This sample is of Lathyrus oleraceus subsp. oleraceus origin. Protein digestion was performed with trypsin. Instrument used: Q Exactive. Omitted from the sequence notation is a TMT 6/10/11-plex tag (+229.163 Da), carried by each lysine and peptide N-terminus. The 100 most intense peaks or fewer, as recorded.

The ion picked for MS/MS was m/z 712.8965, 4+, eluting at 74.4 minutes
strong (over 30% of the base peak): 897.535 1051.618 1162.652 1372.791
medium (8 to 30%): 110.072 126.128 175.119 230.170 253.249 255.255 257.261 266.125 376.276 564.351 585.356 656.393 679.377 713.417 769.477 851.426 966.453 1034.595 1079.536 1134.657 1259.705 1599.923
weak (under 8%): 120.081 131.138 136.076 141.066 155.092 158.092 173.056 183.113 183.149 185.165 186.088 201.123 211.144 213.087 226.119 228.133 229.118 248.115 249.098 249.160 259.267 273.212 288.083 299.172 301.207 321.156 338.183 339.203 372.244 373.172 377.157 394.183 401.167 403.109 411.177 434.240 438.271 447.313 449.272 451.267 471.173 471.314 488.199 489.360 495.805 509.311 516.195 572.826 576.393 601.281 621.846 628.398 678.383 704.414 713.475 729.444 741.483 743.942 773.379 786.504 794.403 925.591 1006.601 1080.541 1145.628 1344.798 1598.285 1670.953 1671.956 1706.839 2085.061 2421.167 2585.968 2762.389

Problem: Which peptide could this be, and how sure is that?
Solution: AAVNALQHQPIINAVIDGDDIIYR
Conf.: 99%

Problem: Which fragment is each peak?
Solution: 110.072 -> H immonium; 126.128 -> tag reporter; 131.138 -> tag reporter; 136.076 -> Y immonium; 158.092 -> y1-NH3; 173.056 -> int(DG); 175.119 -> y1; 183.149 -> int(PI-CO); 186.088 -> int(NA); 201.123 -> int(ID-CO); 211.144 -> int(PI); 226.119 -> int(QP); 228.133 -> int(IN); 229.118 -> int(ID); 230.170 -> tag ion; 266.125 -> int(QH); 273.212 -> a1; 288.083 -> int(DGD); 299.172 -> int(NAL); 301.207 -> b1; 321.156 -> y2-NH3; 338.183 -> y2; 339.203 -> int(QPI); 372.244 -> b2; 394.183 -> int(QHQ); 401.167 -> int(IDGD); 403.109 -> int(DGDD); 434.240 -> y3-NH3; 438.271 -> int(PIIN); 451.267 -> y3; 471.314 -> b3; 509.311 -> int(PIINA); 564.351 -> y4; 572.826 -> b9-H2O++; 585.356 -> b4; 621.846 -> b10-NH3++; 628.398 -> a5; 656.393 -> b5; 678.383 -> b11-NH3++; 679.377 -> y5; 741.483 -> a6; 769.477 -> b6; 794.403 -> y6; 851.426 -> y7; 897.535 -> b7; 966.453 -> y8; 1006.601 -> a8; 1034.595 -> b8; 1079.536 -> y9; 1080.541 -> y9 iso1; 1134.657 -> a9; 1145.628 -> b9-NH3; 1162.652 -> b9; 1259.705 -> b10; 1344.798 -> a11; 1372.791 -> b11; 1599.923 -> b13; 1670.953 -> b14; 1671.956 -> b14 iso1

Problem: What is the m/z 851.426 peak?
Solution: That's y7 at m/z 851.426, in other words the last 7 residues (GDDIIYR), charge 1+.

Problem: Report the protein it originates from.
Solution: dihydrolipoyllysine-residue succinyltransferase (KIW84_020321, A0A9D4Y522, Pisum sativum), residues 294 to 317.

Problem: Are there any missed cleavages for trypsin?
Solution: Zero.